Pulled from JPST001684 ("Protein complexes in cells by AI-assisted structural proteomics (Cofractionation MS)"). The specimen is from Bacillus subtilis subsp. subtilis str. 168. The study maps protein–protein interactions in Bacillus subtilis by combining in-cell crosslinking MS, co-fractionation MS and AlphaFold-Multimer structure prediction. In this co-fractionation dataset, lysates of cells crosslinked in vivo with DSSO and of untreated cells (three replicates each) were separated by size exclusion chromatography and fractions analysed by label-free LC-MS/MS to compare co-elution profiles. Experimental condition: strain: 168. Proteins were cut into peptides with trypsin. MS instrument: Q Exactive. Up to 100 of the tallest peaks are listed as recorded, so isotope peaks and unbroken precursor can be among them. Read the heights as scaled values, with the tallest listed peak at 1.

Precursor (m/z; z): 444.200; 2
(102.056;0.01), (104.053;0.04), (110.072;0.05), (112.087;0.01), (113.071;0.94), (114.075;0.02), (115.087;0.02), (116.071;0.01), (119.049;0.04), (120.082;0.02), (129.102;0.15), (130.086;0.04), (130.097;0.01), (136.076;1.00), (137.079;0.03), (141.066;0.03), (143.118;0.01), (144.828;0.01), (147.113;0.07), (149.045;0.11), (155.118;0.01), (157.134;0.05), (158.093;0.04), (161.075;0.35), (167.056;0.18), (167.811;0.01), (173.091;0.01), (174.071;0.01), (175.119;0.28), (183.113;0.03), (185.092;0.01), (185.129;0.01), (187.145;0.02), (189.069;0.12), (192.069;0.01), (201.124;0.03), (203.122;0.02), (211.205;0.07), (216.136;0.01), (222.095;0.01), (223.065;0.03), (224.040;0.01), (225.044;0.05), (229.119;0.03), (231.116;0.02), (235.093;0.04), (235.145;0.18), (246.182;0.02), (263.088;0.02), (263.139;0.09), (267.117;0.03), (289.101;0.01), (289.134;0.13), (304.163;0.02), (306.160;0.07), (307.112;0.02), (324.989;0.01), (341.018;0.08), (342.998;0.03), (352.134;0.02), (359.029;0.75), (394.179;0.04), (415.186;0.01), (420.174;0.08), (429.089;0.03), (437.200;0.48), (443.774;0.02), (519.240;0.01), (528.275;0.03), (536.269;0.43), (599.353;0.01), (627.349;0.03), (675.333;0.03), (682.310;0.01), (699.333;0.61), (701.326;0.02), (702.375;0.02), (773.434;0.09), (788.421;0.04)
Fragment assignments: 175.12 (y1); 306.16 (y2); 437.20 (y3); 536.27 (y4); 699.33 (y5); 189.07 (b2); 352.13 (b3); 158.09 (y1-NH3); 289.13 (y2-NH3); 420.17 (y3-NH3); 519.24 (y4-NH3); 682.31 (y5-NH3); 161.08 (a2); 203.12 (int VM-CO); 231.12 (int VM); 235.09 (int MM-CO); 235.15 (int YV-CO); 263.09 (int MM); 263.14 (int YV); 394.18 (int MYV); 104.05 (M immonium); 112.09 (R-NH3 immonium); 136.08 (Y immonium); 137.08 (Y immonium M+1)
Proposed sequence: GMYVMMR - 0.99
Modifications: none; Calculated monoisotopic mass: 886.3863 Da; Matched intensity: 55%; Cleavages seen: 5 of 6; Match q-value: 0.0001; Protein match: Adenine deaminase (adeC, P39761); Residues: 236-242; Species: Bacillus subtilis; Order not shown by the fragments: G1-M2